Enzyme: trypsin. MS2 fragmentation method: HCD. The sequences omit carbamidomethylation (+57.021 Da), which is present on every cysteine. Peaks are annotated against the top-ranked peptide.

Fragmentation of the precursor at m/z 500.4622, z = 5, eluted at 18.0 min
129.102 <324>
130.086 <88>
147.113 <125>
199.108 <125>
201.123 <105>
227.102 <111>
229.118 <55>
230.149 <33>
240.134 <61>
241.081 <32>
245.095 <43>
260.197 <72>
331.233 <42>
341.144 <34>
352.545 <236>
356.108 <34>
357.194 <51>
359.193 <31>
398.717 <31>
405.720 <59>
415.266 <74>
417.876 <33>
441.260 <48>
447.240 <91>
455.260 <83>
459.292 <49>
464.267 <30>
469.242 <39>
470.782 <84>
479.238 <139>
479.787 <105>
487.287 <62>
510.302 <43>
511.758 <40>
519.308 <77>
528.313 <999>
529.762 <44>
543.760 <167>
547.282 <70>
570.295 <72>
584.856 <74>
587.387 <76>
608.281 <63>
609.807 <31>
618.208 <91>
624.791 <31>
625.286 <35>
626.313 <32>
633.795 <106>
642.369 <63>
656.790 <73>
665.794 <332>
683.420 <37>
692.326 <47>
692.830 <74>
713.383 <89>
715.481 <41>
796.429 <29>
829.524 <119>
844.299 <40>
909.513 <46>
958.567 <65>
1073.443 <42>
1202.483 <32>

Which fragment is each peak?
147.113 y1 | 260.197 y2 | 331.233 y3 | 459.292 y4 | 230.149 y4^2 | 587.387 y5 | 715.481 y6 | 829.524 y7 | 415.266 y7^2 | 958.567 y8 | 479.787 y8^2 | 528.313 y9^2 | 352.545 y9^3 | 584.856 y10^2 | 642.369 y11^2 | 359.193 b3 | 487.287 b4 | 713.383 b6 | 357.194 b6^2 | 405.720 b7^2 | 479.238 b8^2 | 543.760 b9^2 | 608.281 b10^2 | 665.794 b11^2 | 129.102 y1-H2O | 130.086 y1-NH3 | 470.782 y8-H2O^2 | 519.308 y9-H2O^2 | 240.134 b2-H2O | 656.790 b11-H2O^2 | 199.108 PE-CO internal | 201.123 DL-CO internal | 227.102 PE internal | 229.118 DL internal | 245.095 PM(+15.99) internal | 341.144 PEN internal | 469.242 PENK internal | 618.208 PM(+15.99)EED internal

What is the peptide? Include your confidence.
KETKPEPM(+15.99)EEDLPENKKQALK
How sure: confident, 99%

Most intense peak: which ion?
At m/z 528.313 the ion is y9^2, which denotes the last 9 residues (PENKKQALK), charge 2+.

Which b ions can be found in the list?
b3, b4, b6, b7, b8, b9, b10 and b11.